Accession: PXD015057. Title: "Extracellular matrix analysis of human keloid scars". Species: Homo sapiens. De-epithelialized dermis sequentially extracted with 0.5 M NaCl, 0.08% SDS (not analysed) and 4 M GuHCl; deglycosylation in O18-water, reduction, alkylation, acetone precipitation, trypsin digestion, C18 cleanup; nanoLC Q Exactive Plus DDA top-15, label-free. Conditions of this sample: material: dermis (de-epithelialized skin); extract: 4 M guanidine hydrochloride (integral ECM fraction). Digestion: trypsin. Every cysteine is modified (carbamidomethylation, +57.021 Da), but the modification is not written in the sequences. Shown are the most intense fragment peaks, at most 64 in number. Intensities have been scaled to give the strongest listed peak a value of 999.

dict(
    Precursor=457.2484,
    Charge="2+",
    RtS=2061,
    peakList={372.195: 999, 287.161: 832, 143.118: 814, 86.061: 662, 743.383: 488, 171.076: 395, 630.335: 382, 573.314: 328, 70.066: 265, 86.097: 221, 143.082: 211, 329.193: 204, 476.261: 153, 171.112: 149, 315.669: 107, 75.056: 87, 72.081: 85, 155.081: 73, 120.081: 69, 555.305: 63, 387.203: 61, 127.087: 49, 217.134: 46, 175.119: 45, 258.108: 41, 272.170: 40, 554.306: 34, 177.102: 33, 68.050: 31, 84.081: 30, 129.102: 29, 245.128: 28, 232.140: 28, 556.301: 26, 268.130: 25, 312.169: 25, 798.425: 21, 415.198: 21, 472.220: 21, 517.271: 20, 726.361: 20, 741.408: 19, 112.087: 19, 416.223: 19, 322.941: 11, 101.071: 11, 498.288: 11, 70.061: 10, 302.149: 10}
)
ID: GIP(+15.99)GPFGPR (45%); else GIP(+15.99)GFPGPR (25%); else other (30%)
These differ by one swap of neighbours.
Peak labels under the best match:
y1: 175.12
y2: 272.17
y3: 329.19
y4: 476.26
y5: 573.31
y5(2+): 287.16
y6: 630.34
y6(2+): 315.67
y7: 743.38
y7(2+): 372.20
b2: 171.11
y3-17: 312.17
y7-17: 726.36
a2: 143.12
internal GP-28: 127.09
internal P(+15.99)G-28: 143.08
internal GP: 155.08
internal P(+15.99)G: 171.08
internal PF-28: 217.13
internal PF: 245.13
internal P(+15.99)GP: 268.13
internal GPF: 302.15
internal P(+15.99)GPF: 415.20
internal P(+15.99)GPFG: 472.22
imm P: 70.07
imm L/I: 86.10
imm R-17: 112.09
imm F: 120.08